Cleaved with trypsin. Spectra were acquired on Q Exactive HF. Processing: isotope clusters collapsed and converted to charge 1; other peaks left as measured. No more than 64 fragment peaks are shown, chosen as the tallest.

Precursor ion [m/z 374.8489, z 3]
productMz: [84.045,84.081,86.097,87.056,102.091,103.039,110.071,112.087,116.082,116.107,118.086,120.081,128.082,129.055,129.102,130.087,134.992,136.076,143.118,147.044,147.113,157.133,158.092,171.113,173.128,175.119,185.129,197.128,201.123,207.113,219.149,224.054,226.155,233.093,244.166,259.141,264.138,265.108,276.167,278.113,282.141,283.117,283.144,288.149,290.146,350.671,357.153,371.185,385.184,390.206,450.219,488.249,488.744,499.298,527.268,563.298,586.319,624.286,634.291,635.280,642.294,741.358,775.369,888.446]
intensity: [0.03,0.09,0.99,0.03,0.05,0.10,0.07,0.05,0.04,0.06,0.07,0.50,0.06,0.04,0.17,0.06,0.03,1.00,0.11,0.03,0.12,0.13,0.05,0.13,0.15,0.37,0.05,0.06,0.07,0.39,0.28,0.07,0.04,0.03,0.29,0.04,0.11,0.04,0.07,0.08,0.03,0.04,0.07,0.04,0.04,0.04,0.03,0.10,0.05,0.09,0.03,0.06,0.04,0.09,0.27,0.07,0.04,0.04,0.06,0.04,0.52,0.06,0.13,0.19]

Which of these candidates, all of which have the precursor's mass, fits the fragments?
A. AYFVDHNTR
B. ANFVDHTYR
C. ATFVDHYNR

(A)
Ion matches (b and y): 8 for A, 1 for B and 1 for C.

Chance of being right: 99%
Explained peaks: {"136.076": "imm Y", "642.294": "y_5", "120.081": "imm F", "207.113": "a_2", "175.119": "y_1", "527.268": "y_4", "264.138": "y_4^2", "371.185": "y_6^2", "390.206": "y_3", "110.071": "imm H", "276.167": "y_2", "741.358": "y_6", "112.087": "imm R-17", "158.092": "y_1-17", "624.286": "y_5-18", "259.141": "y_2-17", "87.056": "imm N"}